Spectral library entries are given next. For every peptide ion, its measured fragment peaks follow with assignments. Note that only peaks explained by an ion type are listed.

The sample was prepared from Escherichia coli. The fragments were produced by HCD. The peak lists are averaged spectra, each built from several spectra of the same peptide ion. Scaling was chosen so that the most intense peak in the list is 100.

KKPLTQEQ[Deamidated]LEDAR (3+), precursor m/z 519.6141
BEGIN PEAKS
(129.102,40) b2++
(175.119,15) y1
(229.129,5) y2-NH3
(246.156,100) y2
(257.197,7) b2
(312.192,6) internal-PLT
(361.184,18) y3
(490.225,29) y4
(603.308,32) y5
(714.342,7) y6-H2O
(732.350,20) y6
(861.393,18) y7
END PEAKS
Confidence: 98%

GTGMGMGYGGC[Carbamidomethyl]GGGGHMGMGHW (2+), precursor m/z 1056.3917
BEGIN PEAKS
(110.072,23) immonium H
(195.087,19) internal-GH
(198.087,28) b3-H2O
(216.097,20) b3
(246.090,13) internal-GMG
(342.156,30) y2
(386.149,15) b5-H2O
(399.177,30) y3
(517.188,29) b6-H2O
(574.210,19) b7-H2O
(587.238,44) y5
(718.277,39) y6
(737.275,27) b8-H2O
(789.293,25) y16++
(854.813,15) y17++
(855.327,30) y17++ 13C
(883.324,25) y18++
(912.358,16) y8
(954.343,14) b21++
(969.375,20) y9
(977.352,15) y20++
(1026.399,21) y10
(1047.381,18) prec-H2O++
(1083.422,41) y11
(1243.455,20) y12
(1300.476,35) y13
(1357.496,100) y14
(1520.562,27) y15
(1577.584,57) y16
(1765.647,18) y18
END PEAKS
Confidence: 99%